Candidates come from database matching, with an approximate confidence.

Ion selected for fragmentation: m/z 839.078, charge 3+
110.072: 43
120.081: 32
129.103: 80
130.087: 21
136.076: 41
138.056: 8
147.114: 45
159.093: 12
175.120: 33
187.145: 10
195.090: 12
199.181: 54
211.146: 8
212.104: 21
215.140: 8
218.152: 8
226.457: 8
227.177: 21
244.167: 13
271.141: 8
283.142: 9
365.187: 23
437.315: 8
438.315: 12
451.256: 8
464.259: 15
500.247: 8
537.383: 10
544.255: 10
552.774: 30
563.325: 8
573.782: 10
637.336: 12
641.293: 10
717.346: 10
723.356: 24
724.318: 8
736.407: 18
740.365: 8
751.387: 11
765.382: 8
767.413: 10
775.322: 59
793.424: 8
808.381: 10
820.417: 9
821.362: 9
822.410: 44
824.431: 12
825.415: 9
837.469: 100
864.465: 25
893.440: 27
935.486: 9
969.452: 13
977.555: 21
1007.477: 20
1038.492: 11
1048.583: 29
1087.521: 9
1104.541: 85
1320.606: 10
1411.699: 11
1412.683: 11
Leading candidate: LISGEHVGALAM[Oxidation]SEPNAGSDVVSMK
Reliability: 90%
Mods: oxidation on M12
Monoisotopic mass: 2514.2094 Da
Explained intensity: 54%
Neutral mass: 2514.212 Da
Identified fragments: {"y11": 1104.541, "y1-H2O": 129.103, "a2": 199.181, "y1": 147.114, "y8": 822.410, "imm H": 110.072, "y11^2+": 552.774, "b11": 1048.583, "y9": 893.440, "b9": 864.465, "y3": 365.187, "b2": 227.177, "b10": 977.555, "PN internal": 212.104, "y1-NH3": 130.087, "y10": 1007.477, "b7": 736.407, "y4": 464.259, "b6": 637.336, "b14": 1411.699, "y11-NH3^2+": 544.255, "y13": 1320.606, "PNA internal": 283.142, "y11-NH3": 1087.521, "y5": 563.325, "y7": 765.382, "b8": 793.424}

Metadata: Protease used: trypsin. Fragmentation method: HCD.